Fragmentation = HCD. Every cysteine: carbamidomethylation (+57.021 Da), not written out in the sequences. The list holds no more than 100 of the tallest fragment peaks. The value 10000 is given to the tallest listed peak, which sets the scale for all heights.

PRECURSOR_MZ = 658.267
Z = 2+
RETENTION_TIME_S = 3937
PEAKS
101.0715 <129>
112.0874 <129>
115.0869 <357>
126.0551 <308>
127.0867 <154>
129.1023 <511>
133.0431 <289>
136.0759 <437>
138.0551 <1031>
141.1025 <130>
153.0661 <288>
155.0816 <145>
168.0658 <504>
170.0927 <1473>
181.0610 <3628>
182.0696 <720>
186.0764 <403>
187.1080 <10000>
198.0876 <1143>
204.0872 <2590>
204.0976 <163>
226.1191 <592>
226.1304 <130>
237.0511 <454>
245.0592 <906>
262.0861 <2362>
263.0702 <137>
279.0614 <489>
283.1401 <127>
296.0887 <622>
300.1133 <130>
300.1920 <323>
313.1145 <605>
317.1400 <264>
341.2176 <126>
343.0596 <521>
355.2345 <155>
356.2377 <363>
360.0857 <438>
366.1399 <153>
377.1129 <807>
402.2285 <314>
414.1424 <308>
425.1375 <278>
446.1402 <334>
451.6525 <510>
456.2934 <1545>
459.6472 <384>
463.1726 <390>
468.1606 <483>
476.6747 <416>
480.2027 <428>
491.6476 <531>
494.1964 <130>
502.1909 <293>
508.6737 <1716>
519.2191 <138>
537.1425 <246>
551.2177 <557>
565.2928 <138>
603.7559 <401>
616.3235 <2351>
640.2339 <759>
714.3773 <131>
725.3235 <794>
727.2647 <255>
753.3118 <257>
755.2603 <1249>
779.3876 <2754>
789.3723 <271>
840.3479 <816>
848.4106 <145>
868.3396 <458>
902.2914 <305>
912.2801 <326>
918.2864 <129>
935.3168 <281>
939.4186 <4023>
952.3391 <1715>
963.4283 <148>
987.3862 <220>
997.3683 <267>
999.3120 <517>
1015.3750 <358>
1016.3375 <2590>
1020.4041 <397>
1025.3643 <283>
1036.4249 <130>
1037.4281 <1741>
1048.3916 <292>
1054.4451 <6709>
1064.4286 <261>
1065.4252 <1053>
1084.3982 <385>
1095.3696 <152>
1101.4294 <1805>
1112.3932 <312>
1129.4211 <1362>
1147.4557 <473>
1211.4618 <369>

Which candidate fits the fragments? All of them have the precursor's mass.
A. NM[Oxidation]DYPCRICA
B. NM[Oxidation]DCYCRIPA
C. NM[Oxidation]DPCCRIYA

Option: B; peptide: NM[Oxidation]DCYCRIPA.

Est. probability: 99%
Labelled peaks:
  187.11 y2
  300.19 y3
  456.29 y4
  616.32 y5
  779.39 y6
  939.42 y7
  1054.45 y8
  262.09 b2
  377.11 b3
  537.14 b4
  1016.34 b7
  508.67 b7^2+
  1129.42 b8
  1037.43 y8-17
  198.09 b2-64
  245.06 b2-17
  313.11 b3-64
  360.09 b3-17
  952.34 b7-64
  999.31 b7-17
  1065.43 b8-64
  1112.39 b8-17
  1101.43 a8
  263.07 internal M[Oxidation]D
  317.14 internal CR
  480.20 internal YCR
  640.23 internal CYCR
  112.09 imm R-17
  133.04 imm C(cam)
  136.08 imm Y